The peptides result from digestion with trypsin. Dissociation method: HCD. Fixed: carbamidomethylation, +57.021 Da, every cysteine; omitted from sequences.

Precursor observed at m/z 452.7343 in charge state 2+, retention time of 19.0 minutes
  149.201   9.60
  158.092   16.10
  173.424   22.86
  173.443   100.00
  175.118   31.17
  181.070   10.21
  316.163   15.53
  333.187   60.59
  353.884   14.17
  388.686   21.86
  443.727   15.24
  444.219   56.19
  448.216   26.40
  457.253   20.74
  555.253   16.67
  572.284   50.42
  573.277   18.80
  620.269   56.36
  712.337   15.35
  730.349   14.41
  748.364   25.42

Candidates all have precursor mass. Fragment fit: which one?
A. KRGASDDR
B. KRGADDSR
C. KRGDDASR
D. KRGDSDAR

Choose C, KRGDDASR.

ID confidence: 0.99
Peak annotations: 175.118: y1 | 333.187: y3 | 448.216: y4 | 620.269: y6 | 388.686: y7^2 | 457.253: b4 | 572.284: b5 | 730.349: b7 | 158.092: y1-NH3 | 316.163: y3-NH3 | 555.253: b5-NH3 | 712.337: b7-H2O | 443.727: precursor-H2O^2 | 444.219: precursor-NH3^2